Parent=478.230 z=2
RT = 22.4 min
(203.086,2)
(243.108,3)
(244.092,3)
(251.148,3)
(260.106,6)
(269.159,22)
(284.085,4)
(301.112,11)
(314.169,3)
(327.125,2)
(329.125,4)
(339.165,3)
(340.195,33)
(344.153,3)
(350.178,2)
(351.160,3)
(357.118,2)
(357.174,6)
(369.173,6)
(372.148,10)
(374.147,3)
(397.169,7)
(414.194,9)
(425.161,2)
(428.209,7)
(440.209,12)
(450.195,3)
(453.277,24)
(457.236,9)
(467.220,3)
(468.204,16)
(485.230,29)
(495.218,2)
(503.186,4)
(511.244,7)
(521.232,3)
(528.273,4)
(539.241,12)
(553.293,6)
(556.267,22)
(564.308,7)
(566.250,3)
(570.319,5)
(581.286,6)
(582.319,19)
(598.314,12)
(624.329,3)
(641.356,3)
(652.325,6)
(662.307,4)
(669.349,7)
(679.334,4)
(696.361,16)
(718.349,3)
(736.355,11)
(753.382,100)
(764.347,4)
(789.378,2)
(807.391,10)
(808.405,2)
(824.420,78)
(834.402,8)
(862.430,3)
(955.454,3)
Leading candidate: MAGNELAIH - 99%
Mods: none
Elemental formula: C40H66N12O13S
Cleavages seen: 7 of 8
Protein match: Laccase BP76 (A0A0S3AND7)
Observed mass: 954.445 Da
Termini: one end was not made by the enzyme
Order not shown by the fragments: I8-H9
Labelled peaks:
| m/z | ion |
|---|---|
| 203.086 | b2 |
| 243.108 | AGN internal |
| 244.092 | NE internal |
| 251.148 | y2-H2O |
| 260.106 | b3 |
| 269.159 | y2 |
| 301.112 | GNE internal |
| 314.169 | ELA internal |
| 339.165 | NEL-H2O internal |
| 340.195 | y3 |
| 357.118 | b4-NH3 |
| 357.174 | NEL internal |
| 372.148 | AGNE internal |
| 374.147 | b4 |
| 414.194 | GNEL internal |
| 428.209 | NELA internal |
| 453.277 | y4 |
| 503.186 | b5 |
| 564.308 | y5-H2O |
| 582.319 | y5 |
| 679.334 | y6-NH3 |
| 696.361 | y6 |
| 736.355 | y7-NH3 |
| 753.382 | y7 |
| 807.391 | y8-NH3 |
| 824.420 | y8 |
| 955.454 | prec |

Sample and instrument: The sample derives from Neocapritermes taracua. Experimental condition: material: purified blue laccase BP76 protein; extract: LysC and trypsin digest. Protein digestion was performed with trypsin. Tandem mass spectra were obtained on timsTOF SCP.